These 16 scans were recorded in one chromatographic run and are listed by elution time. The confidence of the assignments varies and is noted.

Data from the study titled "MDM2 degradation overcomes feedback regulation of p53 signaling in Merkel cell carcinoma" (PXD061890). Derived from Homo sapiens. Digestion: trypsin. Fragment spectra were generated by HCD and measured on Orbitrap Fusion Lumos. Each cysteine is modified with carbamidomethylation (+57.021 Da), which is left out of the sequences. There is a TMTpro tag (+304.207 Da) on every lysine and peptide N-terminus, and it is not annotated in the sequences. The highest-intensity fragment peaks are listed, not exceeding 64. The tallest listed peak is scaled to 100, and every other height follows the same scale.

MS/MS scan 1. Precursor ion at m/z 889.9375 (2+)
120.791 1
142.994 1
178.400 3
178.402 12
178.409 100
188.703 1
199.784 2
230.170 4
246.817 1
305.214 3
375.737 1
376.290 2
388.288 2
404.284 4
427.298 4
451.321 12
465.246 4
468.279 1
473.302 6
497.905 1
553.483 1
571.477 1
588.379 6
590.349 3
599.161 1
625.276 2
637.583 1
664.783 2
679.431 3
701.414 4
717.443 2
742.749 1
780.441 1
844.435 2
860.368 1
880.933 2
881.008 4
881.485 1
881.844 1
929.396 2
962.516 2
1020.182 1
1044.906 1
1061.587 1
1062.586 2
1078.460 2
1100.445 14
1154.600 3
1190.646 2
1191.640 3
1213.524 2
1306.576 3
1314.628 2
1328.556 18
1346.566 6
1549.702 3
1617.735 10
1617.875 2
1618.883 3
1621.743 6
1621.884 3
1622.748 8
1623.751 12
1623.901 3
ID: CCPGSPDIDK and a sodium ion in place of a proton (+21.982 Da), position not fixed by the fragments (90%)
Source protein: Epithelial splicing regulatory protein 1 (ESRP1, Q6NXG1); Protein's organism: Homo sapiens
Interpreted peaks: 451.321 = y1+; 679.431 = y3+; 1154.600 = y8+; 1314.628 = y9+; 465.246 = b1+; 625.276 = b2+; 1100.445 = b7+; 1213.524 = b8+; 1328.556 = b9+; 880.933 = parent-H2O++; 305.214 = intact tag

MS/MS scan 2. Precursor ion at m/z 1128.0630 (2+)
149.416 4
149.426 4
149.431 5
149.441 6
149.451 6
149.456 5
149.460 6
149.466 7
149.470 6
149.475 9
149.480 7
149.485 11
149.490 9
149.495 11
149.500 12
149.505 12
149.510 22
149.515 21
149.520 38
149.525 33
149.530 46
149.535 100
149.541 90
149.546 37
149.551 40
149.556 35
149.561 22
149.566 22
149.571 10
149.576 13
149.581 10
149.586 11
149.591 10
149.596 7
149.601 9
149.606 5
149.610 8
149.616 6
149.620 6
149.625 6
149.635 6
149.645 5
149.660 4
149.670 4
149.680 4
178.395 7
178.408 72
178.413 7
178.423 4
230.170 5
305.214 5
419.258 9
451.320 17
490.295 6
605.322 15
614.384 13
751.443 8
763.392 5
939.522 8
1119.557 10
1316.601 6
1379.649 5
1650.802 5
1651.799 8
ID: NADGTICYDSTHYK via the M+2 peak (90%)
Monoisotopic mass: 2252.1029 Da; Source protein: Aldo-keto reductase family 1 member A1 (AKR1A1, P14550); Protein's organism: Homo sapiens
Interpreted peaks: 451.320 = y1+; 614.384 = y2+; 751.443 = y3+; 939.522 = y5+; 419.258 = b1+; 490.295 = b2+; 605.322 = b3+; 763.392 = b5+; 305.214 = intact tag

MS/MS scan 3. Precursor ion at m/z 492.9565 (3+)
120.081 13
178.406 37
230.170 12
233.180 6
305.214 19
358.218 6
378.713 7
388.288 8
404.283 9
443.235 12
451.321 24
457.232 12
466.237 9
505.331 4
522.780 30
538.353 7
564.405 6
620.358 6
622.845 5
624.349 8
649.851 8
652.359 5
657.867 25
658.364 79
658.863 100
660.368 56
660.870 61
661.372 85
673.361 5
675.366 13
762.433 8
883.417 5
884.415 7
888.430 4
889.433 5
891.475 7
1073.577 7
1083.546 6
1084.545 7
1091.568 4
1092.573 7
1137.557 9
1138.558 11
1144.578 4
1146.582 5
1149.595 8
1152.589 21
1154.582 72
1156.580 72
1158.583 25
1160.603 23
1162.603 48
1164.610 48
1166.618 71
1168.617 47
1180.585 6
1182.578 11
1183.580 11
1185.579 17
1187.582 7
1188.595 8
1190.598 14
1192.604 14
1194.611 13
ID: VTQEEIK with a sodium ion in place of a proton (+21.982 Da); the site is not settled (40%)
Interpreted peaks: 451.321 = y1+; 564.405 = y2+; 358.218 = y3++; 1073.577 = y6+; 404.283 = b1+; 505.331 = b2+; 762.433 = b4+; 305.214 = intact tag

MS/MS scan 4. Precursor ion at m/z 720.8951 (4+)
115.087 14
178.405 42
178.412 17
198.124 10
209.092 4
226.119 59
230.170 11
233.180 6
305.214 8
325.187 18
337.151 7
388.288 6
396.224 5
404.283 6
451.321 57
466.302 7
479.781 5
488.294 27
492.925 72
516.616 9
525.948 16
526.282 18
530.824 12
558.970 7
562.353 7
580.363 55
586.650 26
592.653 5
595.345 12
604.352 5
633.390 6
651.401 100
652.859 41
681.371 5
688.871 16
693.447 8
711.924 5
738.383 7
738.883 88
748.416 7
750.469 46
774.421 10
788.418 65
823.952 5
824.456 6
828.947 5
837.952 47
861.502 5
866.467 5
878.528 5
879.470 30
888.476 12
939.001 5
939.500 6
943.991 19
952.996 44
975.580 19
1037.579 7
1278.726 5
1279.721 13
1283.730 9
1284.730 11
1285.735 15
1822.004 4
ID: KGHEEN[+0.9840]GDVVTEPQVAEK via the M+1 peak (90%)
Monoisotopic mass: 2878.5494 Da; Source protein: ATP-binding cassette sub-family F member 2 (ABCF2, Q9UG63); Protein's organism: Homo sapiens
Interpreted peaks: 451.321 = y1+; 580.363 = y2+; 651.401 = y3+; 750.469 = y4+; 878.528 = y5+; 975.580 = y6+; 488.294 = y6++; 466.302 = b3++; 530.824 = b4++; 595.345 = b5++; 652.859 = b6++; 681.371 = b7++; 738.883 = b8++; 492.925 = b8+++; 788.418 = b9++; 525.948 = b9+++; 837.952 = b10++; 558.970 = b10+++; 888.476 = b11++; 592.653 = b11+++; 952.996 = b12++; 562.353 = y2-H2O+; 633.390 = y3-H2O+; 861.502 = y5-NH3+; 479.781 = y6-NH3++; 828.947 = b10-H2O++; 879.470 = b11-H2O++; 943.991 = b12-H2O++; 198.124 = PQ-CO internal; 226.119 = PQ internal; 325.187 = PQV internal; 396.224 = PQVA internal; 305.214 = intact tag; 526.282 = b9+++ isotope

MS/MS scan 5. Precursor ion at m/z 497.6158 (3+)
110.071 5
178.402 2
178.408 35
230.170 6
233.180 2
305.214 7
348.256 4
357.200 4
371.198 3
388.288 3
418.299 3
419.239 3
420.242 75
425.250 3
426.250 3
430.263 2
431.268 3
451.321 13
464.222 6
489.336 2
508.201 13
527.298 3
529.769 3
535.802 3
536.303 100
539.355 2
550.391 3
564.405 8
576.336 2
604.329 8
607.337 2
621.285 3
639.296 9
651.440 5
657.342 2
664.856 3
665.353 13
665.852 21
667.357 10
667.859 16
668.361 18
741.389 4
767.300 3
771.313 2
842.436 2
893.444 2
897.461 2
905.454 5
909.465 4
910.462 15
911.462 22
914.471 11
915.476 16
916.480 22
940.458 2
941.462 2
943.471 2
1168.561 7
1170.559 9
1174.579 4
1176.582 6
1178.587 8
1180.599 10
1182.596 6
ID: DPSSVDIK with a sodium ion in place of a proton (+21.982 Da); the site is not settled (90%)
Source protein: Tyrosine-protein phosphatase non-receptor type 1 (PTPN1, P18031); Protein's organism: Homo sapiens
Interpreted peaks: 451.321 = y1+; 564.405 = y2+; 536.303 = y7++; 420.242 = b1+; 604.329 = b3+; 527.298 = y7-H2O++; 576.336 = a3+; 508.201 = PSSVD[+21.9819] internal; 621.285 = PSSVD[+21.9819]I internal; 305.214 = intact tag

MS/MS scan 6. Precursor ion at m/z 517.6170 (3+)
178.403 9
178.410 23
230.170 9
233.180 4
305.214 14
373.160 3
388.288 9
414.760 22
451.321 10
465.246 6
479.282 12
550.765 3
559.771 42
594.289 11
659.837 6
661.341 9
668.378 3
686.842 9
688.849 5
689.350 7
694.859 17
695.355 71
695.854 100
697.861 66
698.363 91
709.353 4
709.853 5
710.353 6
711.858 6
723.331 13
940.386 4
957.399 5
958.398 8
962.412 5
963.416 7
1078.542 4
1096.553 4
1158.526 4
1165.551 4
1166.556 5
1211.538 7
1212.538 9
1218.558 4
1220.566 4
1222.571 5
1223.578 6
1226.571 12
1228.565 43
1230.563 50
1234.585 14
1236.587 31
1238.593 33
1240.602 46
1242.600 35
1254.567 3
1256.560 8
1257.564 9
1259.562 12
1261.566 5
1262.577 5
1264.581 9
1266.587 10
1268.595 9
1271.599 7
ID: not identified

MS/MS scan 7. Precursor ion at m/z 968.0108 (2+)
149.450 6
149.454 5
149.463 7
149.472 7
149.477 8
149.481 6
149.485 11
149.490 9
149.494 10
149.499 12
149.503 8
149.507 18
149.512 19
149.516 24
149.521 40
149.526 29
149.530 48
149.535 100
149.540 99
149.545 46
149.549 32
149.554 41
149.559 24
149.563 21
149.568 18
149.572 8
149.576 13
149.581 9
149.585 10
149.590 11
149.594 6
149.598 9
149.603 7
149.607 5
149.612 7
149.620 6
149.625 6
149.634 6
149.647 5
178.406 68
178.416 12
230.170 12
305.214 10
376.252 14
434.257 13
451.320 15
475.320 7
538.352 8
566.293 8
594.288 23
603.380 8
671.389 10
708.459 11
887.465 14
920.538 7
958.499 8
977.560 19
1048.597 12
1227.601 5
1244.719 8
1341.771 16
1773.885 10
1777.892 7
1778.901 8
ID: no peptide assigned

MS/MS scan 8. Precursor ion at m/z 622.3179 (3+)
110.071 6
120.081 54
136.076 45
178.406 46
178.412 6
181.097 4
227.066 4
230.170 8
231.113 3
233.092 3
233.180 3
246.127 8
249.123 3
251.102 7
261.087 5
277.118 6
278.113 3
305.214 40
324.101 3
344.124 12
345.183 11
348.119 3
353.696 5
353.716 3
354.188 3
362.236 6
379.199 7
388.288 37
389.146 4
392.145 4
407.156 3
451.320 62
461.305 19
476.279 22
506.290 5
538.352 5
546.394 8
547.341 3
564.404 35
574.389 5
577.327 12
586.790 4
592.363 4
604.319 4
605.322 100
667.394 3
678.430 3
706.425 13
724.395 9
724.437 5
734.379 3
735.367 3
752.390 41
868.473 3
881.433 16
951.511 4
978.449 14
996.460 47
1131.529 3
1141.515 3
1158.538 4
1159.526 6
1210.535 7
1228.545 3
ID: no confident match

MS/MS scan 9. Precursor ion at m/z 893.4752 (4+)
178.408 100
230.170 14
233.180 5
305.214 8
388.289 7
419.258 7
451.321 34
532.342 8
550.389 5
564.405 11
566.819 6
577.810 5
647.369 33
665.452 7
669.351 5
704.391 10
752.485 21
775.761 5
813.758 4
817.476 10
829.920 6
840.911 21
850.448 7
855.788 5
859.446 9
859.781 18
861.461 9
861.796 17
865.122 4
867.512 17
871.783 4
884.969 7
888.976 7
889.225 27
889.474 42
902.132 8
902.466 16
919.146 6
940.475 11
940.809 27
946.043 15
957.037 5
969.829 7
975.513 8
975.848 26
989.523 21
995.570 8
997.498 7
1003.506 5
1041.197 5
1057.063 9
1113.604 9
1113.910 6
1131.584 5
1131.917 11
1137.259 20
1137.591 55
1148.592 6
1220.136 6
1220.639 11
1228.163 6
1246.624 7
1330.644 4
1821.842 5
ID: NIDGIGDQEVIKPENGEHQDSTLK with a sodium ion in place of a proton (+21.982 Da) (unlocalised) (90%)
Source protein: Putative E3 ubiquitin-protein ligase UBR7 (UBR7, Q8N806); Protein's organism: Homo sapiens
Interpreted peaks: 451.321 = y1+; 564.405 = y2+; 665.452 = y3+; 752.485 = y4+; 867.512 = y5+; 995.570 = y6+; 566.819 = y7++; 840.911 = y12++; 1057.063 = y13++; 1113.604 = y14++; 775.761 = y15+++; 861.461 = y17+++; 975.513 = y21+++; 419.258 = b1+; 532.342 = b2+; 647.369 = b3+; 704.391 = b4+; 817.476 = b5+; 989.523 = b7+; 1246.624 = b9+; 946.043 = b12++; 1220.136 = b17++; 859.446 = b18+++; 902.132 = b19+++; 940.475 = b20+++; 888.976 = parent-H2O++++; 889.225 = parent-NH3++++; 305.214 = intact tag; 859.781 = b18+++ isotope; 861.796 = y17+++ isotope; 889.474 = parent-NH3++++ isotope; 902.466 = b19+++ isotope; 940.809 = b20+++ isotope; 975.848 = y21+++ isotope; 1220.639 = b17++ isotope

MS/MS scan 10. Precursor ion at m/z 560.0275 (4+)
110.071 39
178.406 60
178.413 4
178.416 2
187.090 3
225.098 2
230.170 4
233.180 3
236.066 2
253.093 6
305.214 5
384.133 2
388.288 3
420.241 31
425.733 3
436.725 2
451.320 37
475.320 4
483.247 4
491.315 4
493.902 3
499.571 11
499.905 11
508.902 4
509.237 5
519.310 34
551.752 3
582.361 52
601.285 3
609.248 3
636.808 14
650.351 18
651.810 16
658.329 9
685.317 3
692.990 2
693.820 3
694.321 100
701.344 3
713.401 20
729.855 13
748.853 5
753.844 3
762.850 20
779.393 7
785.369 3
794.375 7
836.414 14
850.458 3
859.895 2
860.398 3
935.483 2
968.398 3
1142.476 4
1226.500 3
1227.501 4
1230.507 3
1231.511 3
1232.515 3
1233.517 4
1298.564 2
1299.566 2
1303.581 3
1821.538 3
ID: DVMEGVTVDDHMMK and a sodium ion in place of a proton (+21.982 Da), position not fixed by the fragments (90%)
Source protein: DBIRD complex subunit ZNF326 (ZNF326, Q5BKZ1); Protein's organism: Homo sapiens
Interpreted peaks: 451.320 = y1+; 582.361 = y2+; 713.401 = y3+; 850.458 = y4+; 425.733 = y4++; 483.247 = y5++; 551.752 = y6++; 601.285 = y7++; 651.810 = y8++; 701.344 = y9++; 729.855 = y10++; 794.375 = y11++; 859.895 = y12++; 420.241 = b1+; 519.310 = b2+; 650.351 = b3+; 779.393 = b4+; 836.414 = b5+; 935.483 = b6+; 762.850 = b11++; 785.369 = y11-H2O++; 753.844 = b11-H2O++; 491.315 = a2+; 225.098 = DH-CO internal; 253.093 = DH internal; 384.133 = DHM internal; 110.071 = imm H; 305.214 = intact tag; 860.398 = y12++ isotope

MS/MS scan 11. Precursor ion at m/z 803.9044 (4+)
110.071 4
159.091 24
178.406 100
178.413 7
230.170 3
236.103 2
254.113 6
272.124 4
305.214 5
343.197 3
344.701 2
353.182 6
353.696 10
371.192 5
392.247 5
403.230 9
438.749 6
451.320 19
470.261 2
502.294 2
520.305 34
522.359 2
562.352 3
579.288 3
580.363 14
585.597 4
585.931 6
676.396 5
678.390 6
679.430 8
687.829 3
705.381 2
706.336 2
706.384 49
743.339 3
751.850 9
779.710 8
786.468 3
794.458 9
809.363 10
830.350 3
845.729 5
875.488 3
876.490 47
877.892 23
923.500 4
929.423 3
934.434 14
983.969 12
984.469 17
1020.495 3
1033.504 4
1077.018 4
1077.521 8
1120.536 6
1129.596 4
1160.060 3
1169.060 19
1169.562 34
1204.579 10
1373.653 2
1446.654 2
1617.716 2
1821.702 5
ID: SQWVAPSSVVLHDEGQNEEDVEK with a sodium ion in place of a proton (+21.982 Da); the site is not settled (90%)
Source protein: Exosome complex exonuclease RRP44 (DIS3, Q9Y2L1); Protein's organism: Homo sapiens
Interpreted peaks: 451.320 = y1+; 580.363 = y2+; 679.430 = y3+; 794.458 = y4+; 923.500 = y5+; 1373.653 = y9+; 751.850 = y10++; 1617.716 = y11+; 809.363 = y11++; 877.892 = y12++; 585.597 = y12+++; 934.434 = y13++; 983.969 = y14++; 1033.504 = y15++; 1077.018 = y16++; 1120.536 = y17++; 1169.060 = y18++; 779.710 = y18+++; 1204.579 = y19++; 392.247 = b1+; 520.305 = b2+; 706.384 = b3+; 876.490 = b5+; 562.352 = y2-H2O+; 743.339 = y10-NH3++; 1160.060 = y18-H2O++; 502.294 = b2-H2O+; 1129.596 = b8-H2O+; 678.390 = a3+; 254.113 = PSS-H2O internal; 272.124 = PSS internal; 371.192 = PSSV internal; 470.261 = PSSVV internal; 110.071 = imm H; 159.091 = imm W; 305.214 = intact tag; 585.931 = y12+++ isotope; 984.469 = y14++ isotope; 1077.521 = y16++ isotope; 1169.562 = y18++ isotope

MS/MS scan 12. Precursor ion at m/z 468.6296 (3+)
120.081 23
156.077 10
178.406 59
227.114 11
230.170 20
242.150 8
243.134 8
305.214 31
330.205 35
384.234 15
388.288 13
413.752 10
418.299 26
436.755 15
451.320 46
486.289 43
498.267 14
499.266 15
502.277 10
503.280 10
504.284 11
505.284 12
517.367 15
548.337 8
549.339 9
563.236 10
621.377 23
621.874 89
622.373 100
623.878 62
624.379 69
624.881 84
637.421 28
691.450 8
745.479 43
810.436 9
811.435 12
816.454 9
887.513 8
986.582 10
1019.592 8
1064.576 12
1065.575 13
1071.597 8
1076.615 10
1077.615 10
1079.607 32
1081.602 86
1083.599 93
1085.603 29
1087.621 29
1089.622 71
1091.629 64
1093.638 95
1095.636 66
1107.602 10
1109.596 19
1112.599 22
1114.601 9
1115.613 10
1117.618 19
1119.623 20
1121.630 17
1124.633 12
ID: LVLDSVK plus a sodium ion in place of a proton (+21.982 Da), site not determined (40%)
Interpreted peaks: 451.320 = y1+; 637.421 = y3+; 887.513 = y5+; 986.582 = y6+; 418.299 = b1+; 517.367 = b2+; 305.214 = intact tag

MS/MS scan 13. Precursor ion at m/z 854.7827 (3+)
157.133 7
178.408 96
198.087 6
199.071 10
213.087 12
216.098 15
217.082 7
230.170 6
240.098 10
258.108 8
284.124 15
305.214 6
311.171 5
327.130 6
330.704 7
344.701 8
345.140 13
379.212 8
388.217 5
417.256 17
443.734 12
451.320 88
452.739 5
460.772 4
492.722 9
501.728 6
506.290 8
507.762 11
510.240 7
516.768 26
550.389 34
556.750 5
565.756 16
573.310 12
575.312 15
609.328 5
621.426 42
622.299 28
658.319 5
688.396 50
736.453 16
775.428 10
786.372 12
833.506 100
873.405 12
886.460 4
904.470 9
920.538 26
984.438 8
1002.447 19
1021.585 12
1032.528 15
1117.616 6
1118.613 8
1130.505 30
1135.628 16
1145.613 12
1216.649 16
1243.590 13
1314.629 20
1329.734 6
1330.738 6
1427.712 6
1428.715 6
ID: SNS[+79.9663]LSEQLAINTSPDAVK (90%) or S[+79.9663]NSLSEQLAINTSPDAVK (10%)
Localization is not certain.
Monoisotopic mass: 2561.3235 Da; Source protein: FK506-binding protein 15 (FKBP15, Q5T1M5); Protein's organism: Homo sapiens
Interpreted peaks, taking the likeliest candidate: 451.320 = y1+; 550.389 = y2+; 621.426 = y3+; 736.453 = y4+; 833.506 = y5+; 417.256 = y5++; 920.538 = y6+; 460.772 = y6++; 1021.585 = y7+; 1135.628 = y8+; 506.290 = b2+; 786.372 = b4+; 873.405 = b5+; 1002.447 = b6+; 1130.505 = b7+; 1243.590 = b8+; 1314.629 = b9+; 1427.712 = b10+; 1117.616 = y8-H2O+; 575.312 = b3-H3PO4+; 688.396 = b4-H3PO4+; 775.428 = b5-H3PO4+; 904.470 = b6-H3PO4+; 984.438 = b6-H2O+; 1032.528 = b7-H3PO4+; 1145.613 = b8-H3PO4+; 1216.649 = b9-H3PO4+; 1329.734 = b10-H3PO4+; 198.087 = NT-H2O internal; 199.071 = SE-H2O internal; 213.087 = PD internal; 216.098 = NT internal; 217.082 = SE internal; 240.098 = EQ-H2O internal; 258.108 = EQ internal; 284.124 = PDA internal; 327.130 = SEQ-H2O internal; 345.140 = SEQ internal; 305.214 = intact tag; 1330.738 = b10-H3PO4+ isotope; 1428.715 = b10+ isotope

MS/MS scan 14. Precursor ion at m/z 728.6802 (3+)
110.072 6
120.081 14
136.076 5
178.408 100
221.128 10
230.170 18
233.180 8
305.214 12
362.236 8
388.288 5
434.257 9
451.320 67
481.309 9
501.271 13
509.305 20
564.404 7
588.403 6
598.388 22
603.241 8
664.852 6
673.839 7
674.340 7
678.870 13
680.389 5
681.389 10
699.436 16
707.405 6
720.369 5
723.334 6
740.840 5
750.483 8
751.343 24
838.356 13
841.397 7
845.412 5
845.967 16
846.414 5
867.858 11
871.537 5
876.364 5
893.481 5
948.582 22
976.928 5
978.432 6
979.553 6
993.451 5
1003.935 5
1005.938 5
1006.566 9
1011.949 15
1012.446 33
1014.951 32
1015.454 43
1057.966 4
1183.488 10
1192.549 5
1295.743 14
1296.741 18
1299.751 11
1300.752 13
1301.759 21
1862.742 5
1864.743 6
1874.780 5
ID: ECEDVMDWINDK plus a sodium ion in place of a proton (+21.982 Da), site not determined (40%)
Interpreted peaks: 451.320 = y1+; 680.389 = y3+; 979.553 = y5+; 673.839 = y8++; 434.257 = b1+; 723.334 = b3+; 838.356 = b4+; 305.214 = intact tag; 674.340 = y8++ isotope

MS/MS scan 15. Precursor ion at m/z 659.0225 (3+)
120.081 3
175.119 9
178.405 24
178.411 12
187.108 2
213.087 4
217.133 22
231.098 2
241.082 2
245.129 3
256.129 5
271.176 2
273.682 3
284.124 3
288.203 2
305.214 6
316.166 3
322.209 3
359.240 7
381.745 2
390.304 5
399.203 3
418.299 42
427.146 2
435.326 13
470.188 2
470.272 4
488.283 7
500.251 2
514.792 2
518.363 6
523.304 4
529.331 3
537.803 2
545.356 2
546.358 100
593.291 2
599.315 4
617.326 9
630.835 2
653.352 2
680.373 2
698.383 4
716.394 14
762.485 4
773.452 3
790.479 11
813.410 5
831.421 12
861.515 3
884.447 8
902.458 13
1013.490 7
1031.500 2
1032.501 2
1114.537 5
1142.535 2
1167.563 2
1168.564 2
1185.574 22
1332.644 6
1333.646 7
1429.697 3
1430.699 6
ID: LQPFAT[-18.0106]EADVEEALR (85%) or LQPFATE[-18.0106]ADVEEALR (5%)
Localization is not certain.
Monoisotopic mass: 1974.0383 Da; Source protein: DNA replication licensing factor MCM5 (MCM5, P33992); Protein's organism: Homo sapiens
Interpreted peaks, taking the likeliest candidate: 175.119 = y1+; 288.203 = y2+; 359.240 = y3+; 488.283 = y4+; 617.326 = y5+; 716.394 = y6+; 831.421 = y7+; 902.458 = y8+; 1031.500 = y9+; 1114.537 = y10+; 1185.574 = y11+; 593.291 = y11++; 1332.644 = y12+; 1429.697 = y13+; 418.299 = b1+; 546.358 = b2+; 790.479 = b4+; 861.515 = b5+; 271.176 = y2-NH3+; 470.272 = y4-H2O+; 599.315 = y5-H2O+; 698.383 = y6-H2O+; 813.410 = y7-H2O+; 884.447 = y8-H2O+; 1013.490 = y9-H2O+; 1167.563 = y11-H2O+; 529.331 = b2-NH3+; 773.452 = b4-NH3+; 390.304 = a1+; 518.363 = a2+; 762.485 = a4+; 213.087 = T[-18.0106]E internal; 217.133 = PF-CO internal; 245.129 = PF internal; 284.124 = AT[-18.0106]E internal; 316.166 = PFA internal; 399.203 = PFAT[-18.0106] internal; 120.081 = imm F; 305.214 = intact tag; 1032.501 = y9+ isotope; 1168.564 = y11-H2O+ isotope; 1333.646 = y12+ isotope; 1430.699 = y13+ isotope

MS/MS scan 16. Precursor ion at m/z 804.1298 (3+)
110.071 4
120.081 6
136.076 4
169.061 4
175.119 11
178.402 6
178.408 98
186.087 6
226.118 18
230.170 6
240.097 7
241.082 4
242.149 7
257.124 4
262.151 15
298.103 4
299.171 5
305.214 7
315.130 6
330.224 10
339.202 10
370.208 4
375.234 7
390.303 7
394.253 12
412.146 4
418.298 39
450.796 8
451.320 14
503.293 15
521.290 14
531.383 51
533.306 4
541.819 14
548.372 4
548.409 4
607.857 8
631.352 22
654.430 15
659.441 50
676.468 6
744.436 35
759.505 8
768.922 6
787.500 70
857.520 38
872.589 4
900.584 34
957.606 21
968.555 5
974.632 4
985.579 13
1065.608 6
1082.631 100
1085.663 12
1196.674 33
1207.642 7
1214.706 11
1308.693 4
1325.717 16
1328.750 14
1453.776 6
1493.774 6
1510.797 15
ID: LLQQLGQENPQLLQQISR (99%)
Monoisotopic mass: 2409.3664 Da; Source protein: UV excision repair protein RAD23 homolog A (RAD23A, P54725); Protein's organism: Homo sapiens; Termini: one end was not made by the enzyme
Interpreted peaks: 175.119 = y1+; 262.151 = y2+; 375.234 = y3+; 503.293 = y4+; 631.352 = y5+; 744.436 = y6+; 857.520 = y7+; 985.579 = y8+; 1082.631 = y9+; 541.819 = y9++; 1196.674 = y10+; 1325.717 = y11+; 1453.776 = y12+; 1510.797 = y13+; 418.298 = b1+; 531.383 = b2+; 659.441 = b3+; 787.500 = b4+; 900.584 = b5+; 957.606 = b6+; 1085.663 = b7+; 1214.706 = b8+; 1328.750 = b9+; 968.555 = y8-NH3+; 1065.608 = y9-NH3+; 533.306 = y9-NH3++; 1308.693 = y11-NH3+; 1493.774 = y13-NH3+; 390.303 = a1+; 759.505 = a4+; 872.589 = a5+; 186.087 = GQ internal; 226.118 = PQ internal; 242.149 = LQ internal; 257.124 = QQ internal; 299.171 = QLG internal; 315.130 = GQE internal; 339.202 = PQL internal; 370.208 = LQQ internal; 305.214 = intact tag